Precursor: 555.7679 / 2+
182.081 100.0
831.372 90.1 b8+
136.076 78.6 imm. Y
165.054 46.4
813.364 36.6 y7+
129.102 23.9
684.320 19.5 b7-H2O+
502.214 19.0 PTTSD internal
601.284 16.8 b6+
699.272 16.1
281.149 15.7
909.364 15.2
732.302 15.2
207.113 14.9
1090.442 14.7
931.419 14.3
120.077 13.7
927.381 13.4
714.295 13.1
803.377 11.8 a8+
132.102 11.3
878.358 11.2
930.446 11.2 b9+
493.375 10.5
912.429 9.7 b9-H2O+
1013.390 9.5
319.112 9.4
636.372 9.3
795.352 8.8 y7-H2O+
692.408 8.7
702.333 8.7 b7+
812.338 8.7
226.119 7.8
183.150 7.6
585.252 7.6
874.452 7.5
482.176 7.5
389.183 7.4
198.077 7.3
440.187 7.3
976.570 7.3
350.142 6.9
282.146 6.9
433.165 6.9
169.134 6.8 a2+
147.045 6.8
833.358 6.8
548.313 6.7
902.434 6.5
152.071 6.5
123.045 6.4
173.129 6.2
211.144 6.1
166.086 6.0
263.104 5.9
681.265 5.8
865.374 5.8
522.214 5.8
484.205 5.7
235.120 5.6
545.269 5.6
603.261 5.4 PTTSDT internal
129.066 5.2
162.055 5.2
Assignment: VPTTSDTEVY-[Amidated]
Reliability: 0.90
Not ruled out: nothing close
Modified residues: amidation on the C-terminus; Chemical formula: C48H75N11O19; Intensity explained: 35%; Backbone bonds with an ion: 5 of 9; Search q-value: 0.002; Measured neutral mass: 1109.521 Da; Order not fixed by the main ion series: V1-T3, T4-D6

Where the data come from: Organism: Homo sapiens. Cryomilled cell lysis, HLA-I immunoaffinity purification with W6/32, acid elution, RP-HPLC fractionation pooled into 9 pools, iRT peptides spiked; DDA LC-MS/MS on Q Exactive Plus. Experimental condition: strain: C1R.B*35:01; material: B-lymphoblastoid cells; genotype: transfected with HLA-B*35:01; treatment: uninfected; extract: HLA class I peptides immunopurified with W6/32 antibody; fraction: pool 9. Undigested sample; no protease applied.